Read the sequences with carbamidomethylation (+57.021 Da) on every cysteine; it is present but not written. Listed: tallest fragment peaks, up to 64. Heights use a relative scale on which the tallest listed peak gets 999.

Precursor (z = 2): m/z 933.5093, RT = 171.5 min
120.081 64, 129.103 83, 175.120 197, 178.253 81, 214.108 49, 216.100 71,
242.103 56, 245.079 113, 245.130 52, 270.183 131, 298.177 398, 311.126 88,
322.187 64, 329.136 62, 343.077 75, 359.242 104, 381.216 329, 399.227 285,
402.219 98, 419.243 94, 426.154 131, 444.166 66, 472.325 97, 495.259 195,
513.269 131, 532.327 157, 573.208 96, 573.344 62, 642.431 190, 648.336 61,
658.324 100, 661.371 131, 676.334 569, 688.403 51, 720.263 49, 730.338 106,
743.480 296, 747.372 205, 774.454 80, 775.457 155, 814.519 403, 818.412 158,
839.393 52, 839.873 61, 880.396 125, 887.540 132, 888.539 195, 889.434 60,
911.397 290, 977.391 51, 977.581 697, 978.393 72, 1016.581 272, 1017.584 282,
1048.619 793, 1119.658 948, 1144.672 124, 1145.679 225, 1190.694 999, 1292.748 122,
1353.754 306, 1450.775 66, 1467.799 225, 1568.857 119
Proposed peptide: (fo)-VGLTNYAAAYATGLLLAR, probable
Mods: formylation on the N-terminus | Error: -0.3 ppm | Cleavages seen: 13 of 17 | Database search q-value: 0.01 | Species: Caenorhabditis elegans | Neutral mass: 1865.004 Da
Marked peaks:
| m/z | ion |
|---|---|
| 175.120 | y1 +R |
| 359.242 | y3 +LA |
| 472.325 | y4 +L |
| 642.431 | y6 +GL |
| 743.480 | y7 +T |
| 814.519 | y8 +A |
| 977.581 | y9 +Y |
| 1048.619 | y10 +A |
| 1119.658 | y11 +A |
| 1190.694 | y12 +A |
| 1353.754 | y13 +Y |
| 1467.799 | y14 +N |
| 1568.857 | y15 +T |
| 298.177 | b3 +(fo)-VGL |
| 399.227 | b4 +T |
| 513.269 | b5 +N |
| 676.334 | b6 +Y |
| 747.372 | b7 +A |
| 818.412 | b8 +A |
| 1450.775 | y14-NH3 |
| 381.216 | b4-H2O |
| 495.259 | b5-H2O |
| 658.324 | b6-H2O |
| 730.338 | b7-NH3 |
| 270.183 | a3 |
| 648.336 | a6 |
| 216.100 | int(TN) |

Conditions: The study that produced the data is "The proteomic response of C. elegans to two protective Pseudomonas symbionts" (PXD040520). Source organism: Caenorhabditis elegans. Proteolysis: trypsin. These are HCD spectra acquired on Orbitrap Fusion Lumos.